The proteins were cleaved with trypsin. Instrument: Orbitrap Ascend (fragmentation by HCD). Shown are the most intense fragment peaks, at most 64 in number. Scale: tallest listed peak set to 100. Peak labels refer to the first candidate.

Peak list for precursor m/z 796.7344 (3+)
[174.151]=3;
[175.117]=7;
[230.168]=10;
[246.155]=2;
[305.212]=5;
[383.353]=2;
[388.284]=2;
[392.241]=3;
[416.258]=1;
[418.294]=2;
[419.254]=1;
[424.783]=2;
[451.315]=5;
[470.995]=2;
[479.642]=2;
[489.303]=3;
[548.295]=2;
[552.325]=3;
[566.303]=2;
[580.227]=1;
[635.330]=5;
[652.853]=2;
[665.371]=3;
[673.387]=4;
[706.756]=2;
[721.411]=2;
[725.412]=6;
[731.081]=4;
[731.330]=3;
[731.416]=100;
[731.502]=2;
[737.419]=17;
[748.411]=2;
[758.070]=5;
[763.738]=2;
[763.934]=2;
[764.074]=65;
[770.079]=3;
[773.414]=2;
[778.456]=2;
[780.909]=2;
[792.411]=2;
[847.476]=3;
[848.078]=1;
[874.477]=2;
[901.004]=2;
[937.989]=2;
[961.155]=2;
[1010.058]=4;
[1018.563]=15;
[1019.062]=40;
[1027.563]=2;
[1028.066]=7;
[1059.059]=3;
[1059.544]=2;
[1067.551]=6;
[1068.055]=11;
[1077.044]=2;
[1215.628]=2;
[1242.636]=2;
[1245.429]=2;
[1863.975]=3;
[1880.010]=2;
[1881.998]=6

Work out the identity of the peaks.
764.074: prec-H3PO4+++, 175.117: y1+, 305.212: cleaved tag, 673.387: y10-H3PO4++, 847.476: b6-H3PO4+, 552.325: y8-H3PO4++, 665.371: b4+, 489.303: y6++, 392.241: b1+, 566.303: b3+, 246.155: y2+, 548.295: b3-H2O+, 778.456: b5+, 937.989: b12-H3PO4++, 424.783: y5++, 416.258: y4+

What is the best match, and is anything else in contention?
[TMTpro]-SSSVLS[Phospho]LEGS[Phospho]EK[TMTpro]GLAR
Conf.: 0.99